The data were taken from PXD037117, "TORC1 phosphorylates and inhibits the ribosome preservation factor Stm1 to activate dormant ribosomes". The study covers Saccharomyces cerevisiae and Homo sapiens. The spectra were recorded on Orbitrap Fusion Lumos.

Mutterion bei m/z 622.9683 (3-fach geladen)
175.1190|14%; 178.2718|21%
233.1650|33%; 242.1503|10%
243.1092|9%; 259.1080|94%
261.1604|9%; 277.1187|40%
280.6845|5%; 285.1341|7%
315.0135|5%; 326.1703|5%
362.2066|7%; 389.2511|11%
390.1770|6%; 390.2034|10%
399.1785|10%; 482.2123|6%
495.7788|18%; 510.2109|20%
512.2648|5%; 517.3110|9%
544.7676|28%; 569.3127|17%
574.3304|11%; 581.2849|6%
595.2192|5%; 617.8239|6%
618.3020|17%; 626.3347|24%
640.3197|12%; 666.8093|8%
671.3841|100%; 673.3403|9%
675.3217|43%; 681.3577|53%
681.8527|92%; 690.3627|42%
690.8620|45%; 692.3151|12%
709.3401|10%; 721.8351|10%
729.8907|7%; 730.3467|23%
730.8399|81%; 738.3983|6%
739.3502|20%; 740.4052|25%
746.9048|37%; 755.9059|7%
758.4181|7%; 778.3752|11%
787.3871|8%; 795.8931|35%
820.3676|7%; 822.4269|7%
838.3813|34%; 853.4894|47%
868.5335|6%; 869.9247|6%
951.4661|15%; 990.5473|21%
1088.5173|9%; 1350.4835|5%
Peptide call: [+42.0106]-SFLQNFHIS[+79.9663]PGQTIR [99%]
Theoretical neutral mass: 1865.8825 Da | Matched intensity: 68% | Residues whose order the peaks leave open: S1-F2, T13-I14
Marked peaks:
175.12 y1+
389.25 y3+
517.31 y4+
574.33 y5+
671.38 y6+
838.38 y7+
951.47 y8+
1088.52 y9+
544.77 y9++
618.30 y10++
675.32 y11++
739.35 y12++
795.89 y13++
277.12 b2+
390.20 b3+
740.41 y7-H3PO4+
820.37 y7-H2O+
853.49 y8-H3PO4+
990.55 y9-H3PO4+
495.78 y9-H3PO4++
569.31 y10-H3PO4++
626.33 y11-H3PO4++
690.36 y12-H3PO4++
730.35 y12-H2O++
746.90 y13-H3PO4++
787.39 y13-NH3++
259.11 b2-H2O+
362.21 a3+
233.17 FL-CO internal
242.15 LQ internal
243.11 QN internal
261.16 FL internal
285.13 FH internal
390.18 QNF internal
399.18 NFH internal
512.26 NFHI internal
690.86 y12-H3PO4++ 13C